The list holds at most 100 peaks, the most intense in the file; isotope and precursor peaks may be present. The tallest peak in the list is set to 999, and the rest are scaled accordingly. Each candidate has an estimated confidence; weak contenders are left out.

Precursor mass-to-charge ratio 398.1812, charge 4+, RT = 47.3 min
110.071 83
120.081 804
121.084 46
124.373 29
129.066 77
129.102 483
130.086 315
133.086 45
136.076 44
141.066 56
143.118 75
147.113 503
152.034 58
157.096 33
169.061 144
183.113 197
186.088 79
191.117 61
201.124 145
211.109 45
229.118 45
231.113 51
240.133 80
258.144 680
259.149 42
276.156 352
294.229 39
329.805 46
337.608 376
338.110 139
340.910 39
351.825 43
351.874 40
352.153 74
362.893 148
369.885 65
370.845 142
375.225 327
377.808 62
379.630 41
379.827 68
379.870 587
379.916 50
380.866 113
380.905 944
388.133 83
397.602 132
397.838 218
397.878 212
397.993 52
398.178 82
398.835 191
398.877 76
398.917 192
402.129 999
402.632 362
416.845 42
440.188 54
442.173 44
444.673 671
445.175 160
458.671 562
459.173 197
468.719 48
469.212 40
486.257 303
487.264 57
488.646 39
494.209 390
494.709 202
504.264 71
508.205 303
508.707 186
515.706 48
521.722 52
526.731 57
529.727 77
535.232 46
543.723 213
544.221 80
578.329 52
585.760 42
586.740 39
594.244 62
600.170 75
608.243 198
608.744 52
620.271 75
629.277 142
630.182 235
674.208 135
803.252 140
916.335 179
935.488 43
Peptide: GQFSTDELVAEVEK, carrying a calcium ion in place of two protons (+37.947 Da) at an undetermined site
Match probability: 90%
Peak labels:
120.081  imm. F
121.084  imm. F iso1
129.102  y1-H2O
130.086  y1-NH3
147.113  y1
169.061  b2-NH3
186.088  b2
258.144  y2-H2O
259.149  y2-H2O iso1
276.156  y2
375.225  y3
398.178  p++++
486.257  y4-H2O
487.264  y4-H2O iso1
504.264  y4
526.731  y9-NH3++
535.232  y9++
585.760  y10++
620.271  y11-H2O++
629.277  y11++
674.208  b6
803.252  b7
916.335  b8

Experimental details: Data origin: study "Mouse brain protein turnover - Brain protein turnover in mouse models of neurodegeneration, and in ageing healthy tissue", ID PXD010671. Sampled organism(s): Mus musculus. Sample conditions: medium: heavy lysine (13C6-lysine) diet. The protease here was trypsin. Instrument: Q Exactive, HCD.